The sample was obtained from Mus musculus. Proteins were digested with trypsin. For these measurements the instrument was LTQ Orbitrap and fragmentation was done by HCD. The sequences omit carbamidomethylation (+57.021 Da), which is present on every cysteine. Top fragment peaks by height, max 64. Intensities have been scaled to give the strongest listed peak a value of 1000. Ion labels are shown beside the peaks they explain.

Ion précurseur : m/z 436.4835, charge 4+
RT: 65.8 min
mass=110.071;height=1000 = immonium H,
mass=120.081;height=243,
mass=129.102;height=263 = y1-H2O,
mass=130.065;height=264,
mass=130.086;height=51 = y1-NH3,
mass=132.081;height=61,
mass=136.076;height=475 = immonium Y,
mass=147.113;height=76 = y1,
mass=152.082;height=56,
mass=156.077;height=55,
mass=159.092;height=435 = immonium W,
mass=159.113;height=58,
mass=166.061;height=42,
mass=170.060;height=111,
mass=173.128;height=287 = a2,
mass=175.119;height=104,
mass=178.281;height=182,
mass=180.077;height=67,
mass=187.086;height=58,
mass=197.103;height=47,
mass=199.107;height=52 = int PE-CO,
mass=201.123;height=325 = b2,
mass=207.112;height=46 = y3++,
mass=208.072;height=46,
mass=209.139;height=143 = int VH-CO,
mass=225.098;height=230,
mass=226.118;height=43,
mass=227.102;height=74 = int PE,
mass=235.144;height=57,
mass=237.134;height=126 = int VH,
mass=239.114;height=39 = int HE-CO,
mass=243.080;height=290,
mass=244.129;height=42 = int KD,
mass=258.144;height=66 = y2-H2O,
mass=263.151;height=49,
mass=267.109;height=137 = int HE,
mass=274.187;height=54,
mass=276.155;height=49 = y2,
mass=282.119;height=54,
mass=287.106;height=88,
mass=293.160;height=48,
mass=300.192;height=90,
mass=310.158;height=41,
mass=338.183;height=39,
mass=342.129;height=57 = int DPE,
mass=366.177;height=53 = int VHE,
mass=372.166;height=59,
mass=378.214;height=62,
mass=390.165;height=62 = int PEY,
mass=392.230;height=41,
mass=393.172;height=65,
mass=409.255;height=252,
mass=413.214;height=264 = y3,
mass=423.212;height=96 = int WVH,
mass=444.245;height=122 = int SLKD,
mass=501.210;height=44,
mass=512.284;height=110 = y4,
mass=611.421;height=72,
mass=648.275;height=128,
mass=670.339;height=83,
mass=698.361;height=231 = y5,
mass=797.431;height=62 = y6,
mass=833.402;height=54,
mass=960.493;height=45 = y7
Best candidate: LSLKDPEYVWVHEK, 99%
Modifications: none
Monoisotopic mass: 1741.9039 Da
Precursor mass error: +0.6 ppm
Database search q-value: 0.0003
Protein's organism: Mus musculus
Precursor neutral mass: 1741.905 Da
Residues whose order the peaks leave open: L1-S2, L3-E7